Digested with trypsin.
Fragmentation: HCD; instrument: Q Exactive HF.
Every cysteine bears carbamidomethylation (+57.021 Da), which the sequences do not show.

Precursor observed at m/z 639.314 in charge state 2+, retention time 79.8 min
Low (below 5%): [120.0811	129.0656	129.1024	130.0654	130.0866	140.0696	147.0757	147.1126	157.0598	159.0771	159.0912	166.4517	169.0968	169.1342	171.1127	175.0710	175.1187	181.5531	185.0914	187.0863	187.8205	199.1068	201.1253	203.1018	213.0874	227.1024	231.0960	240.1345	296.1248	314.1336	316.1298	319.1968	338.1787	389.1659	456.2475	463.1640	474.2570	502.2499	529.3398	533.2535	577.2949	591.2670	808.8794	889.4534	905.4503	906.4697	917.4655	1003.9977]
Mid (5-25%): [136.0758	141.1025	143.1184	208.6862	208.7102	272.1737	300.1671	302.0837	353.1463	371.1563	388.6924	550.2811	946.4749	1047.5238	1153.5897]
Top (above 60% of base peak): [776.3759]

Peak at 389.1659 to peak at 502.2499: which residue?
The spacing of 113.0840 matches leucine or isoleucine (L/I), whose residue mass is 113.0841.

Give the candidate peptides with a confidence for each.
1. ETTGLPEPFMR	99%

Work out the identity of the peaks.
immonium F 120.0811 | internal GL-CO 143.1184 | internal TG 159.0771 | internal GL 171.1127 | y1 175.1187 | internal PE-CO 199.1068 | a2 203.1018 | b2-H2O 213.0874 | internal PE 227.1024 | b2 231.0960 | b3-H2O 314.1336 | b4-H2O 371.1563 | y6^2 388.6924 | b4 389.1659 | a5 474.2570 | b5 502.2499 | y4-NH3 533.2535 | y4 550.2811 | y6 776.3759 | y7 889.4534 | y8 946.4749 | y9 1047.5238

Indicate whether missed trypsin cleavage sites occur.
None were missed.

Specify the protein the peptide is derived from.
Putative tRNA (cytidine(34)-2'-O)-methyltransferase (BSQ50_02835, A0A3Q8CLN5, Liquorilactobacillus nagelii), residues 107 to 117 (not unique: other genes encoding it, 1).

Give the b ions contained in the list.
b2, b4 and b5.

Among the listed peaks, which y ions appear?
y1, y4, y6, y7, y8 and y9.